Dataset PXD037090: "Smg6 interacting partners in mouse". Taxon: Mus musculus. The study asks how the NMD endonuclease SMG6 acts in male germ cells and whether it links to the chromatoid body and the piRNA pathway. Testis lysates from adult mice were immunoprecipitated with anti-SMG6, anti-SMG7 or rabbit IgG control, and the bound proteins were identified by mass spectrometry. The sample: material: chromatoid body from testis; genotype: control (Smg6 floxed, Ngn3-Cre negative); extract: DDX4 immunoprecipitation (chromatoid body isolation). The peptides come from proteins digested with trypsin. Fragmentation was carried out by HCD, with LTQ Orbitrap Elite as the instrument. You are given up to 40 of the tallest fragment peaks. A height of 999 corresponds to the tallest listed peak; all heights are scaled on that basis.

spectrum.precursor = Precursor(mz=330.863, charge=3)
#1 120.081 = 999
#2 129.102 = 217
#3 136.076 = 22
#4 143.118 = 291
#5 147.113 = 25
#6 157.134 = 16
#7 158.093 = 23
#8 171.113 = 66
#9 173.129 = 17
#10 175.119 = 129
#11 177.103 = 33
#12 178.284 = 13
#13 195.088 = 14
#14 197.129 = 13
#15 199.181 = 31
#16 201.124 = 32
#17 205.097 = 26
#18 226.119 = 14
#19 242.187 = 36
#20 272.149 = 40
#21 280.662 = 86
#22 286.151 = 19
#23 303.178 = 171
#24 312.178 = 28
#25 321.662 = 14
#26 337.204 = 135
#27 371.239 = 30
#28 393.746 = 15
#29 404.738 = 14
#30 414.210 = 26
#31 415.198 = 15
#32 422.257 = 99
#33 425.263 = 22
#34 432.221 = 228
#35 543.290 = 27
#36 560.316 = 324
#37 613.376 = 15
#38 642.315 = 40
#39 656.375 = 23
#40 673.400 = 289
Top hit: FGILKEQR
ID confidence: 99%
PTMs: none
Chemical formula: C45H75N13O12
Theoretical neutral mass: 989.5658 Da
Intensity explained: 84%
Protein match: UAP56-interacting factor (Fyttd1, Q91Z49)
Location: 294-301
Organism: Mus musculus
Interpreted peaks:
m/z 120.081: immonium F
m/z 143.118: int GI-CO
m/z 158.093: y1-NH3
m/z 171.113: int GI
m/z 175.119: y1
m/z 177.103: a2
m/z 205.097: b2
m/z 242.187: int LK
m/z 272.149: y4-NH3++
m/z 280.662: y4++
m/z 286.151: y2-NH3
m/z 303.178: y2
m/z 337.204: y5++
m/z 393.746: y6++
m/z 414.210: y3-H2O
m/z 415.198: y3-NH3
m/z 422.257: y7++
m/z 432.221: y3
m/z 543.290: y4-NH3
m/z 560.316: y4
m/z 656.375: y5-NH3
m/z 673.400: y5